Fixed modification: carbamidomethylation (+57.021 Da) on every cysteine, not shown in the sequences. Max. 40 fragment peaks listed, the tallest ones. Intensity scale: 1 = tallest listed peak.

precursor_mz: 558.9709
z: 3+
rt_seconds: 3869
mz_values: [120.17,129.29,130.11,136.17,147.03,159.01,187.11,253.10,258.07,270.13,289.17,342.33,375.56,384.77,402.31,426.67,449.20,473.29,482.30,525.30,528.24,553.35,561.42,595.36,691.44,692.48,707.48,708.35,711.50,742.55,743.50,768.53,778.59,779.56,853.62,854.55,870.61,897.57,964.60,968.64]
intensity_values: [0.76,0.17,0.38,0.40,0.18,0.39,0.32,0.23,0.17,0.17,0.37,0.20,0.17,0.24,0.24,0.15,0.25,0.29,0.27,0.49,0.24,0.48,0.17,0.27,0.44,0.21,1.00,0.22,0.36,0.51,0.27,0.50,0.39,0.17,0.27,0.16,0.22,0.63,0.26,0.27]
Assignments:
| m/z | ion |
|---|---|
| 289.17 | y(3) +AAK |
| 402.31 | y(4) +I |
| 473.29 | y(5) +A |
| 707.48 | y(7) +FS |
| 778.59 | y(8) +A |
| 964.60 | y(10) +GE |
| 270.13 | b(2) +LR |
| 525.30 | b(5) +PAS |
| 711.50 | b(6) +W |
| 768.53 | b(7) +G |
| 384.77 | b(7)^2 |
| 897.57 | b(8) +E |
| 449.20 | b(8)^2 |
| 968.64 | b(9) +A |
| 553.35 | precursor-H2O^3 |
| 120.17 | imm(F) |
| 159.01 | imm(W) |
| 708.35 | y(7) 13C |
| 779.56 | y(8) 13C |
Interpretation: LRPASWGEAFSAIAAK (0.99)
Molecular formula: C77H119N21O21
Monoisotopic mass: 1673.8889 Da
Precursor error: +1.2 ppm
Share of listed intensity explained: 58%
Cleavages seen: 9 of 15
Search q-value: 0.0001
Measured neutral mass: 1673.891 Da
Order not fixed by the main ion series: L1-R2, P3-S5, F10-S11, A14-K16

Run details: The specimen is from Methylorubrum extorquens PA1. Conditions of this sample: strain: PA1; material: bacterial cells; setting: in planta (Arabidopsis thaliana phyllosphere). enzyme=trypsin. The measurements used Orbitrap Fusion as the mass spectrometer and HCD for fragmentation. Fragment m/z values are accurate only to about 0.5.